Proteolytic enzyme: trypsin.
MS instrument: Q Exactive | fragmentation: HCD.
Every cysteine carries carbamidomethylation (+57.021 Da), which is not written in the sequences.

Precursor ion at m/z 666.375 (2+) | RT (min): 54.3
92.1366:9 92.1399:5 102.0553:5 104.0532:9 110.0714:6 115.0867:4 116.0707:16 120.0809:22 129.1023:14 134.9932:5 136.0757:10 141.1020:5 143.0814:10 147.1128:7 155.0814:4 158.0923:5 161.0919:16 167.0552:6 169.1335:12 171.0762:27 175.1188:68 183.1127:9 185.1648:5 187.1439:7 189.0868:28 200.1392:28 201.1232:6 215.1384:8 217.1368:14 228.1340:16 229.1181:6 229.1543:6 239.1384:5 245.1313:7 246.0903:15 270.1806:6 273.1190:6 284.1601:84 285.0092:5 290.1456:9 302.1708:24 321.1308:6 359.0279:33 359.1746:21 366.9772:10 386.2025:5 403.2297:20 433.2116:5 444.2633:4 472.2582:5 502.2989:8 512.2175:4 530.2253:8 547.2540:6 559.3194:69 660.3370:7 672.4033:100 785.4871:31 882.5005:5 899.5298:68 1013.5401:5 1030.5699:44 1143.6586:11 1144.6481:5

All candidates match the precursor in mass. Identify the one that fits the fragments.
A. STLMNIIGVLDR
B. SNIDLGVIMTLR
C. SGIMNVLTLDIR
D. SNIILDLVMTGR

The answer is A.

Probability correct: 0.99
Assignments:
imm(M): 104.0532
y_1-NH3: 158.0923
a_2: 161.0919
b_2-H2O: 171.0762
y_1: 175.1188
internal TL-CO: 187.1439
b_2: 189.0868
internal NI-CO: 200.1392
internal LD-CO: 201.1232
internal TL: 215.1384
internal LM-CO: 217.1368
internal NI: 228.1340
internal LD: 229.1181
internal LM: 245.1313
internal MN: 246.0903
internal IGV: 270.1806
y_2-NH3: 273.1190
b_3-H2O: 284.1601
y_2: 290.1456
b_3: 302.1708
internal LMN: 359.1746
y_3-NH3: 386.2025
y_3: 403.2297
b_4: 433.2116
internal LMNI: 472.2582
y_4: 502.2989
b_5-NH3: 530.2253
b_5: 547.2540
y_5: 559.3194
b_6: 660.3370
y_6: 672.4033
y_7: 785.4871
y_8-NH3: 882.5005
y_8: 899.5298
y_9-NH3: 1013.5401
y_9: 1030.5699
y_10: 1143.6586